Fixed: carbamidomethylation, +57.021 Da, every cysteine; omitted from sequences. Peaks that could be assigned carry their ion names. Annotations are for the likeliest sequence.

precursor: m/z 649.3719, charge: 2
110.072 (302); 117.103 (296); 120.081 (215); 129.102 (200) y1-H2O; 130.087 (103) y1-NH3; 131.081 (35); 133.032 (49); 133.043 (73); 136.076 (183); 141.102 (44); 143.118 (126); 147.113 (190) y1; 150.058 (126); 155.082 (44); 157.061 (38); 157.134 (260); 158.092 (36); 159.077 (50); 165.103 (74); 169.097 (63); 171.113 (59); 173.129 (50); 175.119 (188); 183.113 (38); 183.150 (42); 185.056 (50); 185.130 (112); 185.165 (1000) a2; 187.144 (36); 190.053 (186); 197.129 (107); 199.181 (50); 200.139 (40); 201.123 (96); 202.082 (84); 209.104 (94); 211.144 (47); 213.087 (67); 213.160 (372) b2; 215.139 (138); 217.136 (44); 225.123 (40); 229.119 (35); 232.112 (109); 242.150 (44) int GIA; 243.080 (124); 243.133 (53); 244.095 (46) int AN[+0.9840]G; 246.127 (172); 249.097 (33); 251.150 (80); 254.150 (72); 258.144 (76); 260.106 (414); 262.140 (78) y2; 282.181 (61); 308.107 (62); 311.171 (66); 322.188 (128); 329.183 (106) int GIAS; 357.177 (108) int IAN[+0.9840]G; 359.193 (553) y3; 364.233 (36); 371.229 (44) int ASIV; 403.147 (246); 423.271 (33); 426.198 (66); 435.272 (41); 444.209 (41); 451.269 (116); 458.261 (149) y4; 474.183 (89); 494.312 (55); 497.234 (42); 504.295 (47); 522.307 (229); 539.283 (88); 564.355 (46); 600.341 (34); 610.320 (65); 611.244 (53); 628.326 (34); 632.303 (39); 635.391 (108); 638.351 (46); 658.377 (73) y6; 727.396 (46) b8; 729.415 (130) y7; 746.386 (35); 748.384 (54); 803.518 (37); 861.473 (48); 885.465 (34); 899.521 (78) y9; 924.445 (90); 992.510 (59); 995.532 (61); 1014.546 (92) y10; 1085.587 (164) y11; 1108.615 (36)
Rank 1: VIAN[+0.9840]GIASIVPDK - 0.99
Error: +0.3 ppm | Share of listed intensity explained: 34% | Bonds covered: 10 of 12 | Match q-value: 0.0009 | Protein: Hemolin (LOC118275461, A0A9R0EXC1) | Species: Spodoptera frugiperda | Measured neutral mass: 1296.729 Da

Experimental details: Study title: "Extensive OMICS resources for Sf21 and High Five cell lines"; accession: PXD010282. The study's record names Spodoptera frugiperda and Trichoplusia ni. Sample details: strain: Sf21; material: cells; extract: tryptic peptides, high pH reversed-phase prefractionated; method: MaxQuant Andromeda peak list, HCD FTMS. Protease for the digest: trypsin. These are deconvoluted peaks, so an ion of higher charge, the precursor included, can appear at its 1+ m/z.